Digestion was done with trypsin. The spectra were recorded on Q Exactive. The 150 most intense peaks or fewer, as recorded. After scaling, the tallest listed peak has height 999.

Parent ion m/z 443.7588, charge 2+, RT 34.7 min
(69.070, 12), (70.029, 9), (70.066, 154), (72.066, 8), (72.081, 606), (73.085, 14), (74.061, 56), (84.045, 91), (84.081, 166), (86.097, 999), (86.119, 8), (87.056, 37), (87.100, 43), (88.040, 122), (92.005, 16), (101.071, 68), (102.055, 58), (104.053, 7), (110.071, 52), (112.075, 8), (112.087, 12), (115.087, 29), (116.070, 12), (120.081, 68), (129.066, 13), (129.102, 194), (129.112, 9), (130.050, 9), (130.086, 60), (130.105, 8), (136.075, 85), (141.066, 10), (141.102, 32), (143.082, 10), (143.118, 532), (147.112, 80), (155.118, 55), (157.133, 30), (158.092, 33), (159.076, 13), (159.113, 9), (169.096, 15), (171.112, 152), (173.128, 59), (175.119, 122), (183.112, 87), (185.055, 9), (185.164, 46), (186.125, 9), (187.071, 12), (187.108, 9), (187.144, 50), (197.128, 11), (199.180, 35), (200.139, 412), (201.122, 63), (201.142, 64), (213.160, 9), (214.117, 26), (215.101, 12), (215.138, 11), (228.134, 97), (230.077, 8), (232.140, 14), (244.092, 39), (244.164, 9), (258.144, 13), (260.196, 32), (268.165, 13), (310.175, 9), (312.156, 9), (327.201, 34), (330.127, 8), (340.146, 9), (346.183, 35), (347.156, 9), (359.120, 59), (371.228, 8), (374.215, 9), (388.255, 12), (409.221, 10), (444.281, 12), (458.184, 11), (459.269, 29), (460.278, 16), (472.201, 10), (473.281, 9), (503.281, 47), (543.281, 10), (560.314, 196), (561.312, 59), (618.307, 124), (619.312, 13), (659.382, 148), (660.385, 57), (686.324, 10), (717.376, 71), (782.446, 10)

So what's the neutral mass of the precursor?
Applying (m/z − 1.00728) × 2 yields 885.503 Da.

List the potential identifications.
NLVTLNGR
Estimated probability: 99%

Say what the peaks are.
72.081 is V immonium | 73.085 is V immonium isotope | 74.061 is T immonium | 86.097 is L/I immonium | 87.056 is a1 | 87.100 is L/I immonium isotope | 112.087 is R-NH3 immonium | 129.112 is R immonium | 158.092 is y1-NH3 | 173.128 is int. VT-CO | 175.119 is y1 | 183.112 is int. VT-H2O | 185.164 is int. LV-CO | 187.144 is int. TL-CO | 197.128 is int. TL-H2O | 200.139 is a2 | 201.122 is int. VT | 201.142 is a2 isotope | 213.160 is int. LV | 215.138 is int. TL | 228.134 is b2 | 232.140 is y2 | 310.175 is b3-NH3 | 327.201 is b3 | 346.183 is y3 | 459.269 is y4 | 560.314 is y5 | 561.312 is y5 isotope | 659.382 is y6 | 660.385 is y6 isotope

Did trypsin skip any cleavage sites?
Missed cleavages: none.

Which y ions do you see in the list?
y1, y2, y3, y4, y5 and y6.